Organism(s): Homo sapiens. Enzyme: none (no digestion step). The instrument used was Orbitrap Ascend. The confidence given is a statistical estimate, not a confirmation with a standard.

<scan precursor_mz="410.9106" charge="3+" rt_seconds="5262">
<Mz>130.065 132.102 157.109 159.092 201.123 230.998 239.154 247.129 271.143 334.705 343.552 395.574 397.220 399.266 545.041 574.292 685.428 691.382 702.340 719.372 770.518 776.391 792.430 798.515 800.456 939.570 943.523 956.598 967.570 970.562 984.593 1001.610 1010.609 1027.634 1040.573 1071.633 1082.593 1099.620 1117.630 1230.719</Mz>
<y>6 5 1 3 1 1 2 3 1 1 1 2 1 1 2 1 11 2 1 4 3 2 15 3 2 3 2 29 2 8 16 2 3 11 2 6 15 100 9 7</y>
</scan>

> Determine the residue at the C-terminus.
L/I (leucine or isoleucine).

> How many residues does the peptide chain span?
It contains 9 residues.

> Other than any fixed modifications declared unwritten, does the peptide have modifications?
No, nothing to report.

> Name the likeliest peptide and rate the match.
RLKMRLWDL
Assignment confidence: 98%

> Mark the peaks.
132.10 -> y1; 247.13 -> y2; 685.43 -> b5; 798.52 -> b6; 984.59 -> b7; 1099.62 -> b8; 943.52 -> y7-18; 334.71 -> b5-17^2; 967.57 -> b7-17; 1082.59 -> b8-17; 770.52 -> a6; 956.60 -> a7; 1230.72 -> parent; 159.09 -> immonium W

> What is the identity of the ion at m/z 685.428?
The annotation at m/z 685.428 is b5, which stands for the first 5 residues (RLKMR), charge 1+.